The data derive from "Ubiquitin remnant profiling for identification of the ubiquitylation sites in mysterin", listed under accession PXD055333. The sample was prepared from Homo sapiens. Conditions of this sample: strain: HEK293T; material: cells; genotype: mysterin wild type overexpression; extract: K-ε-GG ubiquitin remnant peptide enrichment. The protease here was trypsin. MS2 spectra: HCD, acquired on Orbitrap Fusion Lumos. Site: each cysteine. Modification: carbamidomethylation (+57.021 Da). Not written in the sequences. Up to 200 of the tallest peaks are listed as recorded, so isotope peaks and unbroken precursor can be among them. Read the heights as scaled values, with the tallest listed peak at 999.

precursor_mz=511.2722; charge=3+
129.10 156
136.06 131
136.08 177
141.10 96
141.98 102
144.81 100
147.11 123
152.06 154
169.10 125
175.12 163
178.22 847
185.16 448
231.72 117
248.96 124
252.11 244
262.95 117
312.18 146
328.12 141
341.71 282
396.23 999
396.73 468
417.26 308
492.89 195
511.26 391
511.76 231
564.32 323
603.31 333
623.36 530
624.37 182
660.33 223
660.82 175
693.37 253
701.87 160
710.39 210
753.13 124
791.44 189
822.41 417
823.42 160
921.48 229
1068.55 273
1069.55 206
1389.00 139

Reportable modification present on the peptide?
Yes, the following: a diglycine remnant of ubiquitin on K10.

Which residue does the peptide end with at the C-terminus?
That is arginine (R).

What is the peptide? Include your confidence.
LVNHFVEEFK[GG]R
Match probability: 99%

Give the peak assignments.
y1 175.12
a2 185.16
y2 417.26
y3 564.32
y8^2 603.31
y9^2 660.33
y4 693.37
b6 710.39
y5 822.41
y5 13C 823.42
y6 921.48
y7 1068.55
y7 13C 1069.55

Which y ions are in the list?
y1, y2, y3, y4, y5, y6, y7, y8 and y9.

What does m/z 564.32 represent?
m/z 564.32 is due to y3, that is, the last 3 residues (FKR), charge 1+.